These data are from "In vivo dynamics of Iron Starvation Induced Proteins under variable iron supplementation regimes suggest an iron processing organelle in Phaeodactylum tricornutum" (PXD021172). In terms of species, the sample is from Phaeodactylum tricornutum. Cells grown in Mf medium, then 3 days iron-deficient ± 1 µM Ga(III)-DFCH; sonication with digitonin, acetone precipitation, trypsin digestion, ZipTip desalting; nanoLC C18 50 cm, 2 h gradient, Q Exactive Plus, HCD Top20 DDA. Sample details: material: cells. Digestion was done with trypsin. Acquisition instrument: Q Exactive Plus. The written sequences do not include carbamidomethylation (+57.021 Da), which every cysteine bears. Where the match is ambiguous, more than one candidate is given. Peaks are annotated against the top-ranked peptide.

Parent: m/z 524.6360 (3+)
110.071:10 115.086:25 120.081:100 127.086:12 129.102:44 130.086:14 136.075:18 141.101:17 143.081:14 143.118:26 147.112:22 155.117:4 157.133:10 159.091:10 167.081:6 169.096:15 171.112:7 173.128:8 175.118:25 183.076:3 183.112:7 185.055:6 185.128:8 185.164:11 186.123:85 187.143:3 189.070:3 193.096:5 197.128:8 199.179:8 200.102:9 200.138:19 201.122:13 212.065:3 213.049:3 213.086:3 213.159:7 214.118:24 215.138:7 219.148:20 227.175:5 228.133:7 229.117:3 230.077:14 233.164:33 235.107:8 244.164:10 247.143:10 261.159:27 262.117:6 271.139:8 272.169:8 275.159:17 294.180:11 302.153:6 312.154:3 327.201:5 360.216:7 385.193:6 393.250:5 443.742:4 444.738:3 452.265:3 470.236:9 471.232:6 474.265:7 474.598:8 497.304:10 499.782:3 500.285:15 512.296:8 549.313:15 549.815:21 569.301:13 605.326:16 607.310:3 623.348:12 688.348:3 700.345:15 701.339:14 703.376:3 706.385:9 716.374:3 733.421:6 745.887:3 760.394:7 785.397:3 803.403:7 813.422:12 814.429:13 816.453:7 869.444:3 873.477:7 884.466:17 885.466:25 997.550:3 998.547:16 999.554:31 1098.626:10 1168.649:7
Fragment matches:
  147.112 y1 +K
  294.180 y2 +F
  393.250 y3 +V
  197.128 y3²⁺
  605.326 y5 +PD
  733.421 y6 +K
  443.742 y7²⁺ +H[Oxidation]
  999.554 y8 +I
  500.285 y8²⁺
  1098.626 y9 +V
  549.815 y9²⁺
  623.348 y10²⁺ +F
  214.118 b2 +NV
  327.201 b3 +L
  474.265 b4 +F
  129.102 y1-H2O
  130.086 y1-NH3
  869.444 y7-NH3
  186.123 a2
  312.154 int. PDV
  110.071 imm H
  120.081 imm F
Suggested sequence: NVLFVIH[Oxidation]KPDVFK
Match probability: 0.90
PTMs: oxidation on H7
Matched intensity: 37%
Bond coverage: 10 of 12
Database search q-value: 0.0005
Protein: NAC-A/B domain-containing protein (PTTT1_LOCUS22603, A0A8J9TLS6)
Location: 79-91
Measured neutral mass: 1570.886 Da
Order not shown by the fragments: N1-V2, P9-D10